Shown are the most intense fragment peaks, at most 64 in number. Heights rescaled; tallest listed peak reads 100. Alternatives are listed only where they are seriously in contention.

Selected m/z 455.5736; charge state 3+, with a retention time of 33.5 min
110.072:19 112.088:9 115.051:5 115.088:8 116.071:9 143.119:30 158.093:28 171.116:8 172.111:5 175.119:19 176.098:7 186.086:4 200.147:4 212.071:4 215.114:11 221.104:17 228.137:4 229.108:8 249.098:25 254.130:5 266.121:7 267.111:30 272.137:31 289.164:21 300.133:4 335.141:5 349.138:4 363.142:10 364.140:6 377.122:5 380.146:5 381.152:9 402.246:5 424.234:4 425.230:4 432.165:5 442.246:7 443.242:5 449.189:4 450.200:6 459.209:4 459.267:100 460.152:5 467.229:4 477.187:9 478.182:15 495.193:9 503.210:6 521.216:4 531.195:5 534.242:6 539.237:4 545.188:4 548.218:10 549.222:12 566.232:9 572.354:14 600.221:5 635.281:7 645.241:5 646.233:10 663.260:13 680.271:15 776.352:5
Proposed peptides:
  EHNNANLIGIGGR	99%
PTMs: none | Chemical formula: C56H93N21O19 | Calculated monoisotopic mass: 1363.6957 Da | Mass error: +2.4 ppm | Intensity explained: 59% | Bonds covered: 10 of 12 | From protein: Ribose-5-phosphate isomerase B (Cgl2423, Q8NMZ0) | Protein positions: 98-110 | Protein's organism: Corynebacterium glutamicum | Measured neutral mass: 1363.699 Da
Matched peaks:
m/z 175.119: y1+
m/z 289.164: y3+
m/z 402.246: y4+
m/z 459.267: y5+
m/z 572.354: y6+
m/z 267.111: b2+
m/z 381.152: b3+
m/z 495.193: b4+
m/z 566.232: b5+
m/z 680.271: b6+
m/z 158.093: y1-NH3+
m/z 215.114: y2-NH3+
m/z 272.137: y3-NH3+
m/z 442.246: y5-NH3+
m/z 249.098: b2-H2O+
m/z 363.142: b3-H2O+
m/z 477.187: b4-H2O+
m/z 548.218: b5-H2O+
m/z 115.051: int(GG)
m/z 186.086: int(NA)
m/z 300.133: int(NNA)
m/z 110.072: immonium H
m/z 112.088: immonium R-NH3

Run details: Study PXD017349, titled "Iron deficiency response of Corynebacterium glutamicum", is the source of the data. Organism(s): Corynebacterium glutamicum ATCC 13032. Sample details: strain: ATCC 13032; genotype: wild type; material: cells; medium: glucose minimal medium; time: late exponential phase; treatment: regular iron; dose: 36 µM iron. Peptides were produced with trypsin as the protease. The data come from TripleTOF 6600.